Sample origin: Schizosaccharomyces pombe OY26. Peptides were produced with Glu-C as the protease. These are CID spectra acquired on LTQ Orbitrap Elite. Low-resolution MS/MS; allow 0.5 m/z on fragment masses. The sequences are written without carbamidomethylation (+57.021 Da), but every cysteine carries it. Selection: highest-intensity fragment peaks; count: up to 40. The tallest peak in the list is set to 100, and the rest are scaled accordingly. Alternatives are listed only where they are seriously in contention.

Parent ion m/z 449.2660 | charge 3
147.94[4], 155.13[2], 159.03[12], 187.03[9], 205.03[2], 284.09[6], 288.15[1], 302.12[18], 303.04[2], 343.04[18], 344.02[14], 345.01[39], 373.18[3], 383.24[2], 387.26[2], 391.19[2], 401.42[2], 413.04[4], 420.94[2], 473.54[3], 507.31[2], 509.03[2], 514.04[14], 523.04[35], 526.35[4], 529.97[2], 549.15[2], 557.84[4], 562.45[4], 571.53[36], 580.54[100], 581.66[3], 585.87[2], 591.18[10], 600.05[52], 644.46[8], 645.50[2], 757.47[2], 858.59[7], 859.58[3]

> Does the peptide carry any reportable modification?
No.

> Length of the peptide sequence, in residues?
Residues: 12.

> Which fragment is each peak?
147.94 y1, 159.03 a2, 187.03 b2, 205.03 y2, 284.09 y3-H2O, 302.12 y3, 343.04 b9-H2O 3+, 373.18 a4, 514.04 y5 or b9-H2O 2+, 523.04 b9 2+, 562.45 b10-H2O 2+, 571.53 b10 2+, 580.54 y10 2+, 591.18 b11-H2O 2+ or b11-NH3 2+, 600.05 b11 2+

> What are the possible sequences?
SVTIKFRLVPGE [0.99]

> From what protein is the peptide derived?
ATP-dependent 6-phosphofructokinase (pfk1, O42938), residues 70 to 81.